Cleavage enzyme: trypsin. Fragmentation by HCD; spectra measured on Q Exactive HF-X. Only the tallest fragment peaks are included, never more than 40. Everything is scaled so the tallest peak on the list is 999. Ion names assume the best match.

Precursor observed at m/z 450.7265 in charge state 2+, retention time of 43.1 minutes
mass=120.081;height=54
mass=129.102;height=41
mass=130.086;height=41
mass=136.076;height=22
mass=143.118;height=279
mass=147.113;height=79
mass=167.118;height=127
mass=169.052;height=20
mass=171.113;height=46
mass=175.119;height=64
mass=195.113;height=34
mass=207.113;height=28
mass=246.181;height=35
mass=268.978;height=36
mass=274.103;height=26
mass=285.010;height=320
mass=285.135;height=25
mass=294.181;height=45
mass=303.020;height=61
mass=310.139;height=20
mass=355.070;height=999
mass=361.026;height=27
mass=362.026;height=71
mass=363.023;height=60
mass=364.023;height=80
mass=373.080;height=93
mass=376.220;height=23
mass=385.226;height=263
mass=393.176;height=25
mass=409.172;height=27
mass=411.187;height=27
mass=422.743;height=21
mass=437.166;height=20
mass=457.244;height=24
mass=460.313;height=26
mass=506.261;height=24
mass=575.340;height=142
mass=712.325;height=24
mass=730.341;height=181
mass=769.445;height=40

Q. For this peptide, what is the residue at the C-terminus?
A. Lysine, i.e. K.

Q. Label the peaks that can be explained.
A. 120.081 immonium F; 129.102 y1-H2O; 130.086 y1-NH3; 136.076 immonium Y; 143.118 a2; 147.113 y1; 171.113 b2; 274.103 int(GTD); 294.181 y2; 437.166 int(GTDY); 457.244 y3; 712.325 y6-H2O; 730.341 y6

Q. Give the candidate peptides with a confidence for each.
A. AVGTDYFK
Confidence in the match: 99%

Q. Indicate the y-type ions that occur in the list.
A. y1, y2, y3 and y6.